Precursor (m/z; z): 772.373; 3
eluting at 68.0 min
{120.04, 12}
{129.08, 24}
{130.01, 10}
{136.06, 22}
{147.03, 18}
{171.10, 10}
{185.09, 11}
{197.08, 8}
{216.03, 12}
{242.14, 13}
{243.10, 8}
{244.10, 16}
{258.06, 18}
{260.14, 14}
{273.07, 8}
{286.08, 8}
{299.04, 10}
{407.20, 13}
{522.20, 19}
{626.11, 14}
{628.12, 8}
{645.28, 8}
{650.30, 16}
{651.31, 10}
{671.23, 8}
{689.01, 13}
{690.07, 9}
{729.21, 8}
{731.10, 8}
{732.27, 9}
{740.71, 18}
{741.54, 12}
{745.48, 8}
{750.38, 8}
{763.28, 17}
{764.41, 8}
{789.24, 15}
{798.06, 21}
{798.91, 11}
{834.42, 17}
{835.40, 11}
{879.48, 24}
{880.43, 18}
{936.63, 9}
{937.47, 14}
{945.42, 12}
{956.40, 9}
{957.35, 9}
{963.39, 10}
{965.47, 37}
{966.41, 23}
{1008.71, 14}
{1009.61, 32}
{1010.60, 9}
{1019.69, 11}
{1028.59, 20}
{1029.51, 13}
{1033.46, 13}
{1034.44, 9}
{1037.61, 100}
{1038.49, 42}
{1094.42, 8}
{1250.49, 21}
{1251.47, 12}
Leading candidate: GAIGSGDYNTEGC(cam)AQALKDFIK
Confidence: 0.99
Formula: C99H155N27O35S | Explained intensity: 52% | Cleavages seen: 15 of 21
Fragment assignments: 120.04 [F immonium] | 129.08 [b2 or y1-H2O] | 136.06 [Y immonium] | 147.03 [y1] | 242.14 [b3 or y2-H2O] | 260.14 [y2] | 299.04 [b4] | 407.20 [y3] | 522.20 [y4] | 650.30 [y5] | 740.71 [y13 2+] | 763.28 [y6] | 764.41 [y6 iso1] | 798.06 [y14 2+] | 834.42 [y7] | 835.40 [y7 iso1] | 879.48 [y15 2+] | 945.42 [y8-NH3] | 965.47 [y17 2+] | 1028.59 [b20 2+ or y19-H2O 2+] | 1033.46 [y9] | 1034.44 [y9 iso1] | 1037.61 [y19 2+] | 1094.42 [y20 2+ or a12] | 1250.49 [y11] | 1251.47 [y11 iso1]

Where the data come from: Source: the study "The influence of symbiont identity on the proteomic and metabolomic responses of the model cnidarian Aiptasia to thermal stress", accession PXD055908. The sample material stems from Exaiptasia diaphana. Experimental condition: material: host tissue fraction (symbionts removed). The enzyme used for digestion was trypsin. For these measurements the instrument was Orbitrap Fusion Lumos and fragmentation was done by HCD. Fragment masses are of low resolution, good to about 0.5 m/z.